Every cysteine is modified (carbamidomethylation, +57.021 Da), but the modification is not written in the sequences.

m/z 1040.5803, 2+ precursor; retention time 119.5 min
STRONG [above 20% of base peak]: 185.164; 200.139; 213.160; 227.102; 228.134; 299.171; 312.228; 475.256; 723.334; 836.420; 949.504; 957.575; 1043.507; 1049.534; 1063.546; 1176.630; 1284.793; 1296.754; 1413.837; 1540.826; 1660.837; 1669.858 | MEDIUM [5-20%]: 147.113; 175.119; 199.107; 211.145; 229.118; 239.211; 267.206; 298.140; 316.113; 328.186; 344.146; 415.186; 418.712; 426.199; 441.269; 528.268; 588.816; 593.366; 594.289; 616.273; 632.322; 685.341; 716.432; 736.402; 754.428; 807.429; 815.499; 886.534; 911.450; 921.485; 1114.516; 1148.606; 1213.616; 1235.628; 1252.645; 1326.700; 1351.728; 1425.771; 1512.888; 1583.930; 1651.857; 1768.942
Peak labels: {"175.119": "y_1 +R", "716.432": "y_6", "815.499": "y_7 +V", "886.534": "y_8 +A", "957.575": "y_9 +A", "1296.754": "y_12 +PEI", "1540.826": "y_14 +DE", "1669.858": "y_15 +E", "1768.942": "y_16 +V", "213.160": "b_2 +VL", "312.228": "b_3 +V", "1651.857": "y_15-H2O", "185.164": "a_2", "328.186": "int. VVE", "344.146": "int. VED", "441.269": "int. LVVE"}
Top hit: VLVVEDEPEIAAVLSEVLR
Confidence: near certain, 99%
Mods: none; Precursor error: -0.1 ppm; Explained intensity: 34%; Source protein: histidine kinase (MXAN_4640, Q1D3G7); Location: 568-586; Organism: Myxococcus xanthus; Neutral mass: 2079.146 Da

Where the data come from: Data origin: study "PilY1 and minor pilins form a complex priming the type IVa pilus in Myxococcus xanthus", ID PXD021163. Sample species: Myxococcus xanthus DK 1622. Recorded for this sample: strain: DK1622 derivative. Digestion enzyme: trypsin. Which instrument? Q Exactive.